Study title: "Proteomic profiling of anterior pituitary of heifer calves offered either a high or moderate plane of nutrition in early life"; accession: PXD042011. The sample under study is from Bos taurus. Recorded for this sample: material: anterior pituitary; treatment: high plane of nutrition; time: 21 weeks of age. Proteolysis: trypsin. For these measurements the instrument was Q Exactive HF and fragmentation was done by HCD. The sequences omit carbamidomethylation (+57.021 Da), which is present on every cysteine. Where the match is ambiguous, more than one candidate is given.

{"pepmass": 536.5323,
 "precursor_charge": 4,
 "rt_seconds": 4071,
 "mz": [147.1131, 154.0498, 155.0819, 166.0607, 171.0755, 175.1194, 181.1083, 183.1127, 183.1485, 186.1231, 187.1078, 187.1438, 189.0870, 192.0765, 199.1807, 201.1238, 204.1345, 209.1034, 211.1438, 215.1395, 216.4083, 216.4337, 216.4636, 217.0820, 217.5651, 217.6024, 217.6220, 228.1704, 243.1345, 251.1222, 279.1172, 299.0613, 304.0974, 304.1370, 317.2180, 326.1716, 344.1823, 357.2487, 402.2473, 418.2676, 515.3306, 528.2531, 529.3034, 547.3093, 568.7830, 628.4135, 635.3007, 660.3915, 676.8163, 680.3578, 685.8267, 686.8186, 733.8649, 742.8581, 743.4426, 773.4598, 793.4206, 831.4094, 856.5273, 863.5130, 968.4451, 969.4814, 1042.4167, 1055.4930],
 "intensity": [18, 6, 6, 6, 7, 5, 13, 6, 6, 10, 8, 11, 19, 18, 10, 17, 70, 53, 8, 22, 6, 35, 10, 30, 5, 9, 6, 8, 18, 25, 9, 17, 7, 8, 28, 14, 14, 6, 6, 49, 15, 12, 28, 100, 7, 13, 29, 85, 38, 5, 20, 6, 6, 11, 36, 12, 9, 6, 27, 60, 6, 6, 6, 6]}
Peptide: KVCINSEHSVDTLLETLGK
Chance of being right: 0.99
PTMs: only the fixed ones | Chemical formula: C91H155N25O32S | Calculated mass: 2142.0991 Da | Explained intensity: 60% | Cleavages seen: 11 of 18 | Measured neutral mass: 2142.100 Da | Order taken from the database: K1-V2, C3-E7, H8-S9, V10-D11
Interpreted peaks: y1 (147.1131), y2-18 (186.1231), y2-17 (187.1078), internal TL-28 (187.1438), internal SE-28 (189.0870), y4-17^2+ (201.1238), y2 (204.1345), b2-17 (211.1438), internal TL (215.1395), internal SE (217.0820), b2 (228.1704), internal LE (243.1345), y3 (317.2180), internal LET-18 (326.1716), internal LET (344.1823), y4 (418.2676), b9^2+ (528.2531), y5-18 (529.3034), y5 (547.3093), b10-18^2+ (568.7830), b11^2+ (635.3007), y6 (660.3915), b12-18^2+ (676.8163), b12^2+ (685.8267), b7 (831.4094), y8-18 (856.5273), b9 (1055.4930)